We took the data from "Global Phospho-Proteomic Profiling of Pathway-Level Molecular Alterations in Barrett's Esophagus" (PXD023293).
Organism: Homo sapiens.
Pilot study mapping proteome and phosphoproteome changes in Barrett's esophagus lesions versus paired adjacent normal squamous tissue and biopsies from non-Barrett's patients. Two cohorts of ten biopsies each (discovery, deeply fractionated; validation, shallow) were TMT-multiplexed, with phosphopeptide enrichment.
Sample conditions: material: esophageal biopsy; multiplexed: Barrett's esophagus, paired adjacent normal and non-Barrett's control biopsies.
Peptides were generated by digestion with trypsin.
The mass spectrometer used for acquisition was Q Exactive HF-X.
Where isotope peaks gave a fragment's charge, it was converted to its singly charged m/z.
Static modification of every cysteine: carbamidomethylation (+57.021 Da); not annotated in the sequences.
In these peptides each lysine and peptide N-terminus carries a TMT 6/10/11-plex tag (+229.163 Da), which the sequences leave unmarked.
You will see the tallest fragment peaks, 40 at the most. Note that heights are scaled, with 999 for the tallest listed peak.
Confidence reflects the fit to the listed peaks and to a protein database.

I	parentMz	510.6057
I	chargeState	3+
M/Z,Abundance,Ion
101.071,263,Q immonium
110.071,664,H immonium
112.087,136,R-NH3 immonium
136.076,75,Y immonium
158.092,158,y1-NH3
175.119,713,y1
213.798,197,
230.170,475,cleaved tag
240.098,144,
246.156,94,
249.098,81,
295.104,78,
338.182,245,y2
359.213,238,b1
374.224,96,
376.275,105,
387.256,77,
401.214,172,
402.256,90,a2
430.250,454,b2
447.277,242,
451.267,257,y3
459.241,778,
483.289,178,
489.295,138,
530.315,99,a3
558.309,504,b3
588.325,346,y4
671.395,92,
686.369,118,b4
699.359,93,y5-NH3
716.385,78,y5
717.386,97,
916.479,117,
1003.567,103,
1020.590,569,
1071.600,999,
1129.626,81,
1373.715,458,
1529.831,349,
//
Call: EAQQQQHLYR - 99%
Modified residues: only the fixed ones
Calculated mass: 1528.7949 Da
Mass error: +0.2 ppm
Share of listed intensity explained: 49%
Bond coverage: 9 of 9
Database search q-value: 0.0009
Observed mass: 1528.795 Da
Order taken from the database: none